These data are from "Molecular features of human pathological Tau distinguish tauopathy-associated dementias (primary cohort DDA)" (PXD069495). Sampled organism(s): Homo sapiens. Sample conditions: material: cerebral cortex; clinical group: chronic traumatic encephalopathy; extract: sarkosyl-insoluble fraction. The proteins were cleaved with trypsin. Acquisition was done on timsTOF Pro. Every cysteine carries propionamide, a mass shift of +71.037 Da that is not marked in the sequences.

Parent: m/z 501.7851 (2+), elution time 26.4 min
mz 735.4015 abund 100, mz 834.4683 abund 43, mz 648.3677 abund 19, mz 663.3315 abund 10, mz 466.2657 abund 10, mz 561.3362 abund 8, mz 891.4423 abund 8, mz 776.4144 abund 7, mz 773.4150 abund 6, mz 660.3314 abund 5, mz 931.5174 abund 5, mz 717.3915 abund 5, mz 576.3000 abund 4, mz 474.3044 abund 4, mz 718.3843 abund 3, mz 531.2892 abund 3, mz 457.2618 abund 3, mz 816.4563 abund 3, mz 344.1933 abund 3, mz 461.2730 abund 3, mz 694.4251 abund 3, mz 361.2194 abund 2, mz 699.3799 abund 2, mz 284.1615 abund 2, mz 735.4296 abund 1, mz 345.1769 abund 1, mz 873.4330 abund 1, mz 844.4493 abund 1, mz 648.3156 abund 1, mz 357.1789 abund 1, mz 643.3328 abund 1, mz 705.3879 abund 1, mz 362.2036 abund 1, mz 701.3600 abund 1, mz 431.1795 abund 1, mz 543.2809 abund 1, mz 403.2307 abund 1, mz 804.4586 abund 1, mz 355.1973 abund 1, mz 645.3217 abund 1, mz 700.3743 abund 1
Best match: APVSSSLSVR
Confidence in the match: 0.99
Modified residues: none
Bond coverage: 7 of 9
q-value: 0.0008
Protein match: Neurofilament light polypeptide (NEFL, P07196)
Location: 45-54
Peptide ends: one end was not made by the enzyme
Stretches of unproven order: S8-R10
Matched peaks: 361.2194 y3, 474.3044 y4, 561.3362 y5, 648.3677 y6, 735.4015 y7, 834.4683 y8, 931.5174 y9, 466.2657 y9++, 355.1973 b4, 344.1933 y3-NH3, 717.3915 y7-H2O, 816.4563 y8-H2O, 457.2618 y9-H2O++, 284.1615 internal-PVS